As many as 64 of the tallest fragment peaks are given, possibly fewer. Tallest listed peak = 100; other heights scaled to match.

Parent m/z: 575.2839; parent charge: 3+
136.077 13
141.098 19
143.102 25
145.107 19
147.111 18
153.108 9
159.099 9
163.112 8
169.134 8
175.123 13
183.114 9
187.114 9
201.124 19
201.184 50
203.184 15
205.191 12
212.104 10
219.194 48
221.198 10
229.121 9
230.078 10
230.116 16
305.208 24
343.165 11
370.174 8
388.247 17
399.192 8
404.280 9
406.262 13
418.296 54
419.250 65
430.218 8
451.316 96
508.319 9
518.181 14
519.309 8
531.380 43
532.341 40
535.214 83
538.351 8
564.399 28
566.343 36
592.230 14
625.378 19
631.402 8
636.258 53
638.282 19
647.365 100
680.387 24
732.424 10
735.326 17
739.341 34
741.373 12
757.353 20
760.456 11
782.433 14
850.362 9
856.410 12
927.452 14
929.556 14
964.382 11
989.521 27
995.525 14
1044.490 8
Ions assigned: y4+ (535.214); y5+ +T (636.258); y6+ +V (735.326); y7+ +D (850.362); y8+ +N (964.382); b1+ +[iTRAQ8plex]-N (419.250); b2+ +I (532.341); b3+ +D (647.365); b4+ +I (760.456); b6+ +ND (989.521); y4-NH3+ (518.181)
Putative peptide: [iTRAQ8plex]-NIDINDVTPNC[Methylthio]R [99%]
Modified residues: an iTRAQ 8-plex tag on the N-terminus and methylthio (MMTS) blocking on C11
Calculated monoisotopic mass: 1722.8336 Da
Share of listed intensity explained: 31%
Bond coverage: 8 of 11
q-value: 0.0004
Protein: 26S proteasome regulatory subunit 8 (PSMC5, P62195)
Position in protein: 102-113
Species: Homo sapiens
Neutral mass: 1722.830 Da

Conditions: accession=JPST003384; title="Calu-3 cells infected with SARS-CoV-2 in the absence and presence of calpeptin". Taxonomy: Homo sapiens. Sample conditions: strain: Calu-3; material: cells. The digest was prepared with trypsin. What were the spectra measured on? TripleTOF 5600.